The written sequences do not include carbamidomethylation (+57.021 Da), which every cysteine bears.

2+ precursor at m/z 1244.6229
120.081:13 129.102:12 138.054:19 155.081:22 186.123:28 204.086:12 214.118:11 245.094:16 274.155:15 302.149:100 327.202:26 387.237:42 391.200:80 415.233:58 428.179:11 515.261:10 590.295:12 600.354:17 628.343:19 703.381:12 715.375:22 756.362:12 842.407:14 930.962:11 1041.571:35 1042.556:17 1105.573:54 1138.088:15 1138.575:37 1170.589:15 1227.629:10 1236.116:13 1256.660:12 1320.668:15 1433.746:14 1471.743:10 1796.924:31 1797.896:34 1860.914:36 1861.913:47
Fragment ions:
* 302.149 = int PGF
* 391.200 = y3
* 415.233 = int PGFL
* 1105.573 = y10
* 1861.913 = y17 isotope
* 1860.914 = y17
* 1041.571 = y10-64
* 1796.924 = y17-64
* 186.123 = a2
* 327.202 = y3-64
* 628.343 = b6
* 600.354 = a6
* 1138.088 = y21^2+
* 1320.668 = y12
* 1433.746 = y13
* 120.081 = imm. F
* 1236.116 = precursor-17^2+
* 1256.660 = y12-64
* 703.381 = y6
* 129.102 = y1-18
* 590.295 = y5
* 428.179 = int PTND
* 214.118 = b2
* 930.962 = y17^2+
* 515.261 = b5
Sequence: NVPGFLPTNDLSQPTGFLAQPM(ox)K
Probability correct: 0.90
Modified residues: oxidation on M22 | Monoisotopic mass: 2487.2468 Da | Mass error: -6.2 ppm | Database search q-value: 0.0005 | Species: Homo sapiens | Stretches of unproven order: N1-V2, P3-F5, P7-D10, S12-Q13, P14-F17, A19-Q20, P21-K23

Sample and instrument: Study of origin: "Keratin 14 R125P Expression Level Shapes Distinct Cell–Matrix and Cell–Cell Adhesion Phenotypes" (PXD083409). Sample from Homo sapiens. Sample details: material: integrin adhesion complexes from keratinocytes; time: 72 h culture; extract: DTBP-crosslinked integrin adhesion complex isolation, in-gel trypsin digestion. Proteolysis: trypsin. MS/MS acquired on Q Exactive HF.